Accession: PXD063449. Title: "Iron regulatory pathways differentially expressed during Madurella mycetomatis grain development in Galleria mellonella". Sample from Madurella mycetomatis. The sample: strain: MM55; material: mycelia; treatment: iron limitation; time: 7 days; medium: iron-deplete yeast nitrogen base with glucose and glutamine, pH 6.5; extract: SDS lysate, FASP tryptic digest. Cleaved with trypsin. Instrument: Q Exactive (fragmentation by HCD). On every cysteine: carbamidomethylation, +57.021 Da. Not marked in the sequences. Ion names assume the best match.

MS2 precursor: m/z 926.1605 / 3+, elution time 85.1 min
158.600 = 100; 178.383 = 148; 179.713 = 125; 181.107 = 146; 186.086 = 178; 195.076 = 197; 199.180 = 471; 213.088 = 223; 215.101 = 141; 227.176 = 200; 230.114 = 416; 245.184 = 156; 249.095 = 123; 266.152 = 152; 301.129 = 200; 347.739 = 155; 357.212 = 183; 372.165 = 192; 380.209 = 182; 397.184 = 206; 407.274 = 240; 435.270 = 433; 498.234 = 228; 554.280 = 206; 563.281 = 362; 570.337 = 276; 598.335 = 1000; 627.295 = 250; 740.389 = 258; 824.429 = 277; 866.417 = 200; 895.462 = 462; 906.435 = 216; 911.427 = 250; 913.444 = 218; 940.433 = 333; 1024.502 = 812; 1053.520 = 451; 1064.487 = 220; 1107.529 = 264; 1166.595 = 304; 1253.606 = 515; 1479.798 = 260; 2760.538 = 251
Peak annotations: 186.086 = int(NA); 199.180 = a2; 215.101 = int(DV); 227.176 = b2; 230.114 = int(TQ); 245.184 = y2; 301.129 = int(HY); 372.165 = int(AHY); 407.274 = a4; 435.270 = b4; 554.280 = b10-H2O^2; 563.281 = b10^2; 570.337 = a5; 598.335 = b5; 740.389 = b13^2; 824.429 = b7; 895.462 = b8; 1024.502 = b9; 1107.529 = b10-H2O; 1253.606 = b11; 1479.798 = b13
Sequences that fit:
- ILAHYPEAETQLINAQDVQHFLLL (strong)
Mods: none | Monoisotopic mass: 2775.4596 Da | Matched intensity: 60% | Backbone bonds with an ion: 10 of 23 | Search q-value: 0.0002 | Measured neutral mass: 2775.460 Da | Order not fixed by the main ion series: A3-H4, P6-E7, N14-L22